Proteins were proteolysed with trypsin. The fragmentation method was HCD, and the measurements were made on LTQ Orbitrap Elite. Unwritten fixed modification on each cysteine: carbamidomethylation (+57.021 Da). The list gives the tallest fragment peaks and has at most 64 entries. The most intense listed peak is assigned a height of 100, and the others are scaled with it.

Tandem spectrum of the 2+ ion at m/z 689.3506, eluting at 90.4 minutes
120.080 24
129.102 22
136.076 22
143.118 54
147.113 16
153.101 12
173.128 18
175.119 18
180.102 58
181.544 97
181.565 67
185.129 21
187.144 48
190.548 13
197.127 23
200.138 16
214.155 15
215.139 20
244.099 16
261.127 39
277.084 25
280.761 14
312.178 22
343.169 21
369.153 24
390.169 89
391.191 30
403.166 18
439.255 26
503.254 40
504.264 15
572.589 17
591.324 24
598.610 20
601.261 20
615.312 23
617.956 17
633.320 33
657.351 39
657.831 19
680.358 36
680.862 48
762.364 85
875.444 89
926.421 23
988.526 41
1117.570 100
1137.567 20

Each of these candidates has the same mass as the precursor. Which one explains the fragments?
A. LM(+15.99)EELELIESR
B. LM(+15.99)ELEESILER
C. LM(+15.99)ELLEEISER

(C)
Counting the matched b and y ions gives 6 for A, 7 for B and 10 for C.

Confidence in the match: 99%
Interpreted peaks:
- 1117.570: y(9)
- 875.444: y(7)
- 390.169: b(3)
- 762.364: y(6)
- 988.526: y(8)
- 503.254: b(4)
- 261.127: b(2)
- 657.351: precursor-CH4SO 2+
- 633.320: y(5)
- 391.191: y(3)
- 439.255: b(4)-CH4SO
- 197.127: b(2)-CH4SO
- 615.312: y(5)-H2O
- 175.119: y(1)